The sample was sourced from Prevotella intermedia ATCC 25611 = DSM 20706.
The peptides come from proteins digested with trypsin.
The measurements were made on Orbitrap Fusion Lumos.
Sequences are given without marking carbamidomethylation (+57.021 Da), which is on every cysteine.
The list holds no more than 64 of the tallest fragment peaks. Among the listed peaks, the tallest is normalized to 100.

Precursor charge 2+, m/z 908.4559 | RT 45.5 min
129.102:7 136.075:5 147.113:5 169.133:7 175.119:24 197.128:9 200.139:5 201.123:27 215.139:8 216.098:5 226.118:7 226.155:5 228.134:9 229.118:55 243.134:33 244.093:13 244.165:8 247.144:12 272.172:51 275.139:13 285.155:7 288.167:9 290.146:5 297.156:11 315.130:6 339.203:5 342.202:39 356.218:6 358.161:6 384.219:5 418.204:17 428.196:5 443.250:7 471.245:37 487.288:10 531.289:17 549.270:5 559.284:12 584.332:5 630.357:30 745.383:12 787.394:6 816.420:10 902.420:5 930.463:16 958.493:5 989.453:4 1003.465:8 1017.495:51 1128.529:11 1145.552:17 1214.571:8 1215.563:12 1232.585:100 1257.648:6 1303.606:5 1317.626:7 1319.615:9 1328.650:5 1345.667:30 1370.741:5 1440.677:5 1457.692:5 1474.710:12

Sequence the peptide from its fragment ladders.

The neutral mass calculated from the precursor m/z 908.4559 and charge 2+ is 1814.897 Da.

y series, read from the C-terminus, starting from water plus a proton (19.018):
y1 175.119: +156.101 = R
y2 290.146: +115.027 = D
y3 418.204: +128.058 = Q
y4 531.289: +113.085 = L/I
y5 630.357: +99.068 = V
y6 745.383: +115.026 = D
y7 816.420: +71.037 = A
y8 930.463: +114.043 = N
y9 1017.495: +87.032 = S
y10 1145.552: +128.057 = Q
y11 1232.585: +87.033 = S
y12 1345.667: +113.082 = L/I
y13 1474.710: +129.043 = E
From the final y ion to the whole peptide (MH+): 341.19 = residues left unassigned

b-ion ladder, read starting at the N-terminus, from a single proton (1.007):
b2 229.118: +228.111 = a gap that may be D + L/I, or E + V, or M + P (this step gives no order)
b3 342.202: +113.084 = L/I
b4 471.245: +129.043 = E
b5 584.332: +113.087 = L/I

Reading, N- to C-terminus: {228.111}LELSQSNADVLQDR (unresolved stretches are given as masses). Mass does not tell L from I, so L stands for either.

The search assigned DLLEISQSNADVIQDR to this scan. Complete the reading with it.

DL weighs 228.111, for the gap of 228.111.
Calculated mass 1814.901 Da; observed 1814.897 Da.

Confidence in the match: 0.99
Assignments:
* 175.119 = y1
* 201.123 = a2
* 215.139 = internal LE-CO
* 216.098 = internal SQ
* 229.118 = b2
* 243.134 = internal LE
* 244.093 = internal QD
* 290.146 = y2
* 342.202 = b3
* 356.218 = internal LLE
* 418.204 = y3
* 443.250 = a4
* 471.245 = b4
* 531.289 = y4
* 584.332 = b5
* 630.357 = y5
* 745.383 = y6
* 816.420 = y7
* 930.463 = y8
* 1017.495 = y9
* 1128.529 = y10-NH3
* 1145.552 = y10
* 1214.571 = y11-H2O
* 1215.563 = y11-NH3
* 1232.585 = y11
* 1328.650 = y12-NH3
* 1345.667 = y12
* 1457.692 = y13-NH3
* 1474.710 = y13